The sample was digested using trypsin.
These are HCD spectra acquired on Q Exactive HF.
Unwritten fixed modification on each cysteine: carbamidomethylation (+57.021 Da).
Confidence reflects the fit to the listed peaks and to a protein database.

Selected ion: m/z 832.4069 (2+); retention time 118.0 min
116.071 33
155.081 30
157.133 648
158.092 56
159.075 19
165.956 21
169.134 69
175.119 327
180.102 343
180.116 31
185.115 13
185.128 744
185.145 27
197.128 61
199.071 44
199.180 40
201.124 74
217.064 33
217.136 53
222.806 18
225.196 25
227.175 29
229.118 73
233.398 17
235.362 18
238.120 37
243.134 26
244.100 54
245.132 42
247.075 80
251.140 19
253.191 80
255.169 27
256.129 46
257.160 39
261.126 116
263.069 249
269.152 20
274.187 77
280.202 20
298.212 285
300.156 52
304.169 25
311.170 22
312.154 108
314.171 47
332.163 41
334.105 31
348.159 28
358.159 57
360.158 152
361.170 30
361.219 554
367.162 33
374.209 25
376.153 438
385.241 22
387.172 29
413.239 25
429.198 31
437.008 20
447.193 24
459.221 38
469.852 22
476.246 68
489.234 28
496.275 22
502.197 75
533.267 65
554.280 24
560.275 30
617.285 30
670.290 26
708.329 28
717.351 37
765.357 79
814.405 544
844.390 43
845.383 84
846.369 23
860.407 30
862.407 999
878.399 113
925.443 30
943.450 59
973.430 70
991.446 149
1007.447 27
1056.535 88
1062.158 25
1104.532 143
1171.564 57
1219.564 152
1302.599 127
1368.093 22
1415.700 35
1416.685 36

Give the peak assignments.
- 175.119: y1 +R
- 274.187: y2 +V
- 361.219: y3 +S
- 476.246: y4 +D
- 708.329: y6 +TM
- 765.357: y7 +G
- 862.407: y8 +P
- 991.446: y9 +E
- 1104.532: y10 +L
- 1219.564: y11 +D
- 185.128: b2 +AI
- 298.212: b3 +L
- 560.275: b5 +M[Oxidation]D
- 158.092: y1-NH3
- 257.160: y2-NH3
- 459.221: y4-NH3
- 844.390: y8-H2O
- 845.383: y8-NH3
- 1302.599: y12-CH4SO
- 280.202: b3-H2O
- 496.275: b5-CH4SO
- 157.133: a2
- 155.081: internal PG
- 159.075: internal GT
- 199.180: internal IL-CO
- 201.124: internal DL-CO
- 227.175: internal IL
- 229.118: internal DL
- 238.120: internal PGT-H2O
- 243.134: internal LE
- 247.075: internal MD
- 256.129: internal PGT
- 261.126: internal LM[Oxidation]
- 263.069: internal M[Oxidation]D
- 334.105: internal MDS
- 358.159: internal DLE
- 374.209: internal ILM[Oxidation]
- 376.153: internal LM[Oxidation]D
- 387.172: internal PGTM
- 489.234: internal ILM[Oxidation]D
- 502.197: internal PGTMD

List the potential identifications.
AILM[Oxidation]DLEPGTMDSVR (firm, 99%)

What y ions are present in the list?
y1, y2, y3, y4, y6, y7, y8, y9, y10 and y11.

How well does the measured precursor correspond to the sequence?
Expected m/z 832.4051; deviation +2.1 ppm.